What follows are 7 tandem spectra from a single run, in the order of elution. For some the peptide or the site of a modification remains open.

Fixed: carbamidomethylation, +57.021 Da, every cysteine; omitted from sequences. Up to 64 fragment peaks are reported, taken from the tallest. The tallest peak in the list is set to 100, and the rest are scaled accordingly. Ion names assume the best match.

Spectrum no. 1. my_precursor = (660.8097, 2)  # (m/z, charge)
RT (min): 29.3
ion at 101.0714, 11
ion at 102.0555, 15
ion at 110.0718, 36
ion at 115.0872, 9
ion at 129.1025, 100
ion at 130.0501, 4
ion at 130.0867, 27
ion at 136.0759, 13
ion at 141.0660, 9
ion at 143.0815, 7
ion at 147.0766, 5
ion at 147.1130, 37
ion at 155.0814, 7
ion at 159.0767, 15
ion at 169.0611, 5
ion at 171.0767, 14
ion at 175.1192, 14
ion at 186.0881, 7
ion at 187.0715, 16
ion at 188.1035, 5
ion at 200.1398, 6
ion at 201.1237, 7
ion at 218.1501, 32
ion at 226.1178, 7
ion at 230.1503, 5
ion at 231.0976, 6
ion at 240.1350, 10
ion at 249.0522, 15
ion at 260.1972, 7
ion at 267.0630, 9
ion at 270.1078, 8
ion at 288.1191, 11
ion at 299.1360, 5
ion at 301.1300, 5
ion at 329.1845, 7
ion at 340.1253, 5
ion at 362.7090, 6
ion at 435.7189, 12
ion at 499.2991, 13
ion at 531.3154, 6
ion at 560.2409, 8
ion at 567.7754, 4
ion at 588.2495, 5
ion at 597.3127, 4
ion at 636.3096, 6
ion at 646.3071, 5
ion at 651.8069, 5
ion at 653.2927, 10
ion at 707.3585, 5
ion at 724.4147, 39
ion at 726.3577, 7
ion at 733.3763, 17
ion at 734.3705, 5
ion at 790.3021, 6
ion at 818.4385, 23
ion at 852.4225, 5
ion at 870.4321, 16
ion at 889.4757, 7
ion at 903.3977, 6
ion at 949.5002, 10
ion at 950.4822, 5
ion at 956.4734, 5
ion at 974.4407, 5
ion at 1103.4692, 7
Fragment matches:
147.1130,y1 +K
218.1501,y2 +A
531.3154,y5 +LAE
733.3763,y7 +SD
870.4321,y8 +H
435.7189,y8++
567.7754,y10++ +TY
187.0715,b2 +GE
288.1191,b3 +T
790.3021,b7
1103.4692,b10 +LAE
129.1025,y1-H2O
130.0867,y1-NH3
200.1398,y2-H2O
201.1237,y2-NH3
329.1845,y3-H2O
852.4225,y8-H2O
169.0611,b2-H2O
270.1078,b3-H2O
159.0767,a2
651.8069,precursor-H2O++
231.0976,internal ET
301.1300,internal YH
340.1253,internal HSD
102.0555,imm. E
110.0718,imm. H
136.0759,imm. Y
First choice: GETYHSDLAEAK [0.99]

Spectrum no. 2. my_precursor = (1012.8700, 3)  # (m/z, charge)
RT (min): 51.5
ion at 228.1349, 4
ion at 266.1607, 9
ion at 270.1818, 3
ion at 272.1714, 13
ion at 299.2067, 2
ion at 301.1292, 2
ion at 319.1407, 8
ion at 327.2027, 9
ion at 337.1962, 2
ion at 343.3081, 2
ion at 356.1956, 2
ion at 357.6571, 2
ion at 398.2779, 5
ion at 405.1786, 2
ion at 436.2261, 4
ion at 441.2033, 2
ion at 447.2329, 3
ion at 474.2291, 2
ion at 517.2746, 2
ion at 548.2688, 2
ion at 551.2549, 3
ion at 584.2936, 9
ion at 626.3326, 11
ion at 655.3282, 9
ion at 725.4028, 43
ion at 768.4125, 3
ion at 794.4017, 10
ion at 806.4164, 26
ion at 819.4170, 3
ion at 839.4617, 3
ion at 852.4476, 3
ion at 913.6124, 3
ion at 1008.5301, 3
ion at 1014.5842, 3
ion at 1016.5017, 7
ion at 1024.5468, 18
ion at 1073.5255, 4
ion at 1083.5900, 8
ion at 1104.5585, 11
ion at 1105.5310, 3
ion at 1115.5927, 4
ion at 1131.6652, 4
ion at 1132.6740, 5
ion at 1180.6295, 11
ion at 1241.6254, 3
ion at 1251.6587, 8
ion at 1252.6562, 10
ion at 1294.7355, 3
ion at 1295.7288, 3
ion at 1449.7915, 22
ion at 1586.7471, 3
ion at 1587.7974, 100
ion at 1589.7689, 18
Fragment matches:
319.1407,y2 +YH
447.2329,y3 +K
584.2936,y4 +H
655.3282,y5 +A
768.4125,y6 +L
839.4617,y7 +A
1024.5468,y9 +AN
1180.6295,y11 +GV
1251.6587,y12 +A
626.3326,y12++
1449.7915,y14 +VV
725.4028,y14++
228.1349,b2 +(+42.01)-GK
1587.7974,b14
794.4017,b14++
301.1292,y2-H2O
1008.5301,b9-H2O
266.1607,internal HK
270.1818,internal VVA
327.2027,internal VVAG
337.1962,internal AHK
356.1956,internal VANA
398.2779,internal KVVA
1252.6562,y12 13C
First choice: (+42.01)-GKEFTPPVQAAYQKVVAGVANALAHKYH [0.90]

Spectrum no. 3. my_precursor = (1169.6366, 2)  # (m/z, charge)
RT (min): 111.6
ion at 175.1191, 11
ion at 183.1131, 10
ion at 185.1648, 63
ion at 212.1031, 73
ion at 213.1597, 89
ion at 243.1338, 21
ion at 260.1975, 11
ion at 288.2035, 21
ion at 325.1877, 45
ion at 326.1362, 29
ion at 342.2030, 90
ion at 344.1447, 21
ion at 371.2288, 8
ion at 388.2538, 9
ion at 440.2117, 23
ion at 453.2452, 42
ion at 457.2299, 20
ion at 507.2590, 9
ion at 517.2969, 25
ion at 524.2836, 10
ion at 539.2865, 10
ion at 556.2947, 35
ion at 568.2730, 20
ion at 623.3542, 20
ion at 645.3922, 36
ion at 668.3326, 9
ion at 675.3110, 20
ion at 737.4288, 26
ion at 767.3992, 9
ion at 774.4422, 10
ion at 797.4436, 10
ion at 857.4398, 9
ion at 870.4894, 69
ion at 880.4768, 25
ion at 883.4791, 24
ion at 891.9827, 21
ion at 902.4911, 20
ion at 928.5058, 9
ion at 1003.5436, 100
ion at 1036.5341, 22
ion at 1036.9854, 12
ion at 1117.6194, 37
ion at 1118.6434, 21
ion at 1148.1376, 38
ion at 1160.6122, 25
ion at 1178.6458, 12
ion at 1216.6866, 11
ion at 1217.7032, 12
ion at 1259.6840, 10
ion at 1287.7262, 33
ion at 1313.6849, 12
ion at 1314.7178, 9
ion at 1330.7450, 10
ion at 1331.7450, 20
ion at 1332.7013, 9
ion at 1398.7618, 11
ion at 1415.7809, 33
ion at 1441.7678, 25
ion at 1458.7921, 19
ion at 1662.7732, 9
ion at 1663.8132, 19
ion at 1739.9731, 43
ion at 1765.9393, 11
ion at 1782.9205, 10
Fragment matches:
260.1975,y2 +IK
388.2538,y3 +Q
517.2969,y4 +E
645.3922,y5 +K
774.4422,y6 +E
902.4911,y7 +Q
1003.5436,y8 +T
1160.6122,y9 +R(+0.98)
1259.6840,y10 +V
1330.7450,y11 +A
1458.7921,y12 +Q
891.9827,y15++ +PNI
213.1597,b2 +VL
342.2030,b3 +E
556.2947,b5 +VD
767.3992,b7 +PN
880.4768,b8 +I
1178.6458,b11 +QAV
371.2288,y3-NH3
1313.6849,y11-NH3
1441.7678,y12-NH3
1765.9393,y15-NH3
883.4791,y15-NH3++
185.1648,a2
212.1031,internal PN
243.1338,internal LE
325.1877,internal PNI
326.1362,internal EVD-H2O
344.1447,internal EVD
440.2117,internal DPNI
453.2452,internal PNIQ
457.2299,internal LEVD
524.2836,internal PNIQA
623.3542,internal PNIQAV
First choice: VLEVDPNIQAVR(+0.98)TQEKEQIK [0.70]; alternatively VLEVDPNIQAVRTQ(+0.98)EKEQIK [0.25]
Localization is not certain.

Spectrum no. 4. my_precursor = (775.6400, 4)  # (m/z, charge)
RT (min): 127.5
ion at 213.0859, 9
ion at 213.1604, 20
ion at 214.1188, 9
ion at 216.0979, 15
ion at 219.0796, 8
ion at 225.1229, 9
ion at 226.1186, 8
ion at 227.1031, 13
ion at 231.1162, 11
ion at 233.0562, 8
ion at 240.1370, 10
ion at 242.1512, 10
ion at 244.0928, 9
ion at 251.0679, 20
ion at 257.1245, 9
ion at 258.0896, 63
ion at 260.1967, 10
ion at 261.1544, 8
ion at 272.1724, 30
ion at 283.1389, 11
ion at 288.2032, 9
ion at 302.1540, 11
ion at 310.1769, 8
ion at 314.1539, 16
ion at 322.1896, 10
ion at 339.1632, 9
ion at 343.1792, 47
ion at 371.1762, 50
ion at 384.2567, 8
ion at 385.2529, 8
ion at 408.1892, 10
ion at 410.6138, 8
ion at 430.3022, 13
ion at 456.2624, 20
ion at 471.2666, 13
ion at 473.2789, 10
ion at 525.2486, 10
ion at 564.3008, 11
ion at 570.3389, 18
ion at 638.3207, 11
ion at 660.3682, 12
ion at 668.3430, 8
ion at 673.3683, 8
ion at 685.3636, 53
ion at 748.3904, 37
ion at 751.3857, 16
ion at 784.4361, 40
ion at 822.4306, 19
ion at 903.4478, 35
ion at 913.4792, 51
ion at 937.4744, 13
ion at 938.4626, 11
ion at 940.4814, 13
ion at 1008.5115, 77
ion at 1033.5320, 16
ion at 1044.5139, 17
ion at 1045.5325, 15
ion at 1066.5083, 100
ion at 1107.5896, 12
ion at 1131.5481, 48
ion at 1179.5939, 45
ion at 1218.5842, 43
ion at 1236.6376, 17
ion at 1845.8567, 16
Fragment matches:
272.1724,y2 +PR
471.2666,y4 +QA
570.3389,y5 +V
685.3636,y6 +D
343.1792,y6++
784.4361,y7 +V
913.4792,y8 +E
1044.5139,y9 +M
1131.5481,y10 +S
1218.5842,y11 +S
668.3430,y6-NH3
822.4306,b8-NH3
First choice: DLKGPKAEVTAPDVEMSLSSMEVDVQAPR [0.90]

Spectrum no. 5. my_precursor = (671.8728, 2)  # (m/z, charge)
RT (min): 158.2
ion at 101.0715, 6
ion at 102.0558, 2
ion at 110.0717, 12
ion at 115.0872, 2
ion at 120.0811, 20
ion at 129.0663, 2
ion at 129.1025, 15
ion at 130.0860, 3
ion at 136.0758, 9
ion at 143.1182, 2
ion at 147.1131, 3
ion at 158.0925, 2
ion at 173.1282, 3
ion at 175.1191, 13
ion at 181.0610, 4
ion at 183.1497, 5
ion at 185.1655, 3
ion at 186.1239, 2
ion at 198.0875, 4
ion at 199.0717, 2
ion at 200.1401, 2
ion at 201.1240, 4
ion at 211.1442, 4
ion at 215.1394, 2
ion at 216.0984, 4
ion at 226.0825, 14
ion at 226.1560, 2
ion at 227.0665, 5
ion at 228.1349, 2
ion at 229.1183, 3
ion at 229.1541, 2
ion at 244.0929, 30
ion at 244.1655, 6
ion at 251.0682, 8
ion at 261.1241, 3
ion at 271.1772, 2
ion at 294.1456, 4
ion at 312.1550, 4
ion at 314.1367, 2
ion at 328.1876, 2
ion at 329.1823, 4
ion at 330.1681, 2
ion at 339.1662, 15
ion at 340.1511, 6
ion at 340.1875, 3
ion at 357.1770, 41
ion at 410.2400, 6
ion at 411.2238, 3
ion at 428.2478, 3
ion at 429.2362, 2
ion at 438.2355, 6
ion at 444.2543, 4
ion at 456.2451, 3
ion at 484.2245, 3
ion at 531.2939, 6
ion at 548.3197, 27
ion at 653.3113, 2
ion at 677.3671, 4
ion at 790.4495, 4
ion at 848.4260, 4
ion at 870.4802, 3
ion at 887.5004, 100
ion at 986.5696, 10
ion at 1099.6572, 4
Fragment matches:
175.1191,y1 +R
548.3197,y4 +PYL
677.3671,y5 +E
790.4495,y6 +L
887.5004,y7 +P
444.2543,y7++
986.5696,y8 +V
1099.6572,y9 +L
244.0929,b2 +QD
357.1770,b3 +L
456.2451,b4 +V
158.0925,y1-NH3
271.1772,y2-NH3
531.2939,y4-NH3
870.4802,y7-NH3
226.0825,b2-H2O
227.0665,b2-NH3
339.1662,b3-H2O
340.1511,b3-NH3
438.2355,b4-H2O
101.0715,a1
216.0984,a2
329.1823,a3
428.2478,a4
183.1497,internal PL-CO
201.1240,internal DL-CO
211.1442,internal PL
229.1183,internal DL
261.1241,internal PY
328.1876,internal DLV
340.1875,internal PLE
102.0558,imm. E
136.0758,imm. Y
First choice: QDLVPLEPYLR [0.99]

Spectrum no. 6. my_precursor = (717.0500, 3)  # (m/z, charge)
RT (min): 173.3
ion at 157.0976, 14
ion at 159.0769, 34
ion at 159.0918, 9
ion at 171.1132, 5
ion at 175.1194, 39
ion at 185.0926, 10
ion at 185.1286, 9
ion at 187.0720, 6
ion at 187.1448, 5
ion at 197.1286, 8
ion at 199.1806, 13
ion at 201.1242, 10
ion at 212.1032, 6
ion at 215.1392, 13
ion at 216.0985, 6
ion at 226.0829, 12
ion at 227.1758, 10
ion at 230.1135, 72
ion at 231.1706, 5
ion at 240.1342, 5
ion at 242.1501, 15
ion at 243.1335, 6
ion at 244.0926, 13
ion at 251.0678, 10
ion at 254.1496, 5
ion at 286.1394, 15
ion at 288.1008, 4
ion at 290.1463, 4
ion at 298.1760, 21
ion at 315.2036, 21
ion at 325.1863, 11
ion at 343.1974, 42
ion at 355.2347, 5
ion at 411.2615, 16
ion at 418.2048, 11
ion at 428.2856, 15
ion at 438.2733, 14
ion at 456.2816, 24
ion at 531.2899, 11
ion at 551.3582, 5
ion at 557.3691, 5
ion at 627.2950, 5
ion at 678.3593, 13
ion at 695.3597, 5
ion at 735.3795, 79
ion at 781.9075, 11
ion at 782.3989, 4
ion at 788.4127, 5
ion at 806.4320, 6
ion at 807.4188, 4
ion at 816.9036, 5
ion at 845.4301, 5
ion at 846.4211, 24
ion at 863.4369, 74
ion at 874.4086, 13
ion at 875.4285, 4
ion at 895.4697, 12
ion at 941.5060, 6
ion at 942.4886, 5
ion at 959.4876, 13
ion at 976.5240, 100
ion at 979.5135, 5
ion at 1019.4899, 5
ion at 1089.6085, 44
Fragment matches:
175.1194,y1 +R
290.1463,y2 +D
418.2048,y3 +Q
531.2899,y4 +I
678.3593,y5 +F
735.3795,y6 +G
863.4369,y7 +Q
976.5240,y8 +L
1089.6085,y9 +L
875.4285,b8
845.4301,y7-H2O
959.4876,y8-NH3
159.0769,internal TG
185.1286,internal AL
199.1806,internal LL-CO
212.1032,internal TGA-H2O
216.0985,internal QD-CO
227.1758,internal LL
230.1135,internal TGA
242.1501,internal QI
244.0926,internal QD
343.1974,internal TGAL
355.2347,internal LLQ
First choice: SEQIMKTGALLLQGFIQDR with an M+1 precursor [0.45]; alternatively SEQ(+0.98)IMKTGALLLQGFIQDR [0.40]
A deamidated peptide is hard to tell from a heavier isotope of the unmodified one.

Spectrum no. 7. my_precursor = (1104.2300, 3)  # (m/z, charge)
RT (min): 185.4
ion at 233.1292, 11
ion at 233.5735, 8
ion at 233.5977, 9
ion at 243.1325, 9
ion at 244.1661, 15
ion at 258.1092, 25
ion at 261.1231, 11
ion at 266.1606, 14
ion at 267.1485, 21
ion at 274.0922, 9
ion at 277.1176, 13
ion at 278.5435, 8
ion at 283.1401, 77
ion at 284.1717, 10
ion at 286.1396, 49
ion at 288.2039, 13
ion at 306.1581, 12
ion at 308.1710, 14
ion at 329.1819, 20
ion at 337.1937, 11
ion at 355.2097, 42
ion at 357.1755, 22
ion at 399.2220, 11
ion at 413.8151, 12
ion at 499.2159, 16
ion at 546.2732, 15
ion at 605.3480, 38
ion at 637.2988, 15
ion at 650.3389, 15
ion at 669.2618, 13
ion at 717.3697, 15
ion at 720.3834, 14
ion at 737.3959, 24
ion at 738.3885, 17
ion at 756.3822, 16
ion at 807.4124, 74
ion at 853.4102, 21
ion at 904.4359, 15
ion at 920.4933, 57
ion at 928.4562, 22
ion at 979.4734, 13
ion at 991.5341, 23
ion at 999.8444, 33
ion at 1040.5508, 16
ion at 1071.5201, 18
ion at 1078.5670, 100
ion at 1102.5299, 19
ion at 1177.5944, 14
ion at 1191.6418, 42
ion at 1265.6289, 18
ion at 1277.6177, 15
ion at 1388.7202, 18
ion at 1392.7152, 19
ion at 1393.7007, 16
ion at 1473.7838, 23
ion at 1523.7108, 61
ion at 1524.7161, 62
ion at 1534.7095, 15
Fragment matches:
284.1717,y2 +HK
355.2097,y3 +A
605.3480,y5 +LH
720.3834,y6 +D
807.4124,y7 +S
920.4933,y8 +L
991.5341,y9 +A
1078.5670,y10 +S
1191.6418,y11 +L
1473.7838,y14 +PNA
737.3959,y14++
1071.5201,y20++
266.1606,y2-H2O
267.1485,y2-NH3
258.1092,internal ADA
283.1401,internal PNA
286.1396,internal VAD
308.1710,internal VAH
357.1755,internal VADA
First choice: GKKVADALTN(+0.98)AVAHVDDMPNALSALSDLHAHK [0.80]; alternatively GKKVADALTNAVAHVDDMPNALSALSDLHAHK with an M+1 precursor [0.10]
A deamidated peptide is hard to tell from a heavier isotope of the unmodified one.

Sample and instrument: The sample under study is from Homo sapiens. Sample conditions: material: colon mucosa biopsy (sigmoid); clinical group: ulcerative colitis (non-inflamed tissue); method: nanoLC C18, Q Exactive Plus, positive DDA, label-free. Ion dissociation was performed by HCD.